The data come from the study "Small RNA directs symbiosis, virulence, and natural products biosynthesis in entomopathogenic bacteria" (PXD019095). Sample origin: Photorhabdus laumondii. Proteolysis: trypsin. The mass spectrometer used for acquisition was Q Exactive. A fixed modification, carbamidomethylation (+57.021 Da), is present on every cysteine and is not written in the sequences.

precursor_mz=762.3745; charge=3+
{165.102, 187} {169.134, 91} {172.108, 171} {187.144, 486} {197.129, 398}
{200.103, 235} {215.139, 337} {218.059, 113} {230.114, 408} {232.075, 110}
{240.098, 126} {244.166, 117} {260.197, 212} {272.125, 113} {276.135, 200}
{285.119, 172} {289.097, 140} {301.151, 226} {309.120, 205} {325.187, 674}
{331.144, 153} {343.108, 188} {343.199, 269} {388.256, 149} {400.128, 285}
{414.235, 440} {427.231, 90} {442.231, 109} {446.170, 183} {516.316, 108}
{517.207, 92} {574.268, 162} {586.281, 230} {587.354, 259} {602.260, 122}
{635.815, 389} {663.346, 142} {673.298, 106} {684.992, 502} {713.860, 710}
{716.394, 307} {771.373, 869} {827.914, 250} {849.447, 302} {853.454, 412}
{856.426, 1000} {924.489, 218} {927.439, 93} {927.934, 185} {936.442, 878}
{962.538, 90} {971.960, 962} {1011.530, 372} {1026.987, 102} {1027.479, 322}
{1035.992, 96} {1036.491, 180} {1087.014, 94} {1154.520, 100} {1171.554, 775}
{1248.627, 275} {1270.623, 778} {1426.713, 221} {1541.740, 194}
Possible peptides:
1) LTQACGLDGVVCSAHEAQQLK: 0.99
Mods: only the fixed ones | Calculated mass: 2284.0940 Da | Share of listed intensity explained: 82% | Cleavages seen: 17 of 20 | Protein: Orotidine 5'-phosphate decarboxylase (pyrF, Q7N4C1) | Residues: 157-177 | Taxon: Photorhabdus laumondii | Precursor neutral mass: 2284.102 Da
Peaks accounted for:
{165.102, 187} [unknown] {169.134, 91} [unknown] {172.108, 171} [int QA-CO] {187.144, 486} [a2] {197.129, 398} [b2-H2O]
{200.103, 235} [int QA] {215.139, 337} [b2] {218.059, 113} [int CG] {230.114, 408} [int TQ] {232.075, 110} [int AC]
{240.098, 126} [unknown] {244.166, 117} [unknown] {260.197, 212} [y2] {272.125, 113} [int DGV] {276.135, 200} [unknown]
{285.119, 172} [unknown] {289.097, 140} [int ACG] {301.151, 226} [int TQA] {309.120, 205} [unknown] {325.187, 674} [b3-H2O]
{331.144, 153} [int CGL] {343.108, 188} [unknown] {343.199, 269} [b3] {388.256, 149} [y3] {400.128, 285} [unknown]
{414.235, 440} [b4] {427.231, 90} [y7^2] {442.231, 109} [unknown] {446.170, 183} [int CGLD] {516.316, 108} [y4]
{517.207, 92} [unknown] {574.268, 162} [b5] {586.281, 230} [y10^2] {587.354, 259} [y5] {602.260, 122} [unknown]
{635.815, 389} [y11^2] {663.346, 142} [unknown] {673.298, 106} [unknown] {684.992, 502} [unknown] {713.860, 710} [y13^2]
{716.394, 307} [y6] {771.373, 869} [y14^2] {827.914, 250} [y15^2] {849.447, 302} [unknown] {853.454, 412} [y7]
{856.426, 1000} [y16^2] {924.489, 218} [y8] {927.439, 93} [y17-H2O^2] {927.934, 185} [y17-NH3^2] {936.442, 878} [y17^2]
{962.538, 90} [unknown] {971.960, 962} [y18^2] {1011.530, 372} [y9] {1026.987, 102} [y19-H2O^2] {1027.479, 322} [y19-NH3^2]
{1035.992, 96} [y19^2] {1036.491, 180} [y19^2 iso1] {1087.014, 94} [unknown] {1154.520, 100} [y10-NH3] {1171.554, 775} [y10]
{1248.627, 275} [unknown] {1270.623, 778} [y11] {1426.713, 221} [y13] {1541.740, 194} [y14]
Another precursor seems to contribute: FQGNDISVSGQFPK (2+, m/z 762.38): y2 244.166, b2 276.135, y6 663.346, y8 849.447, y9 962.538, y12 1248.627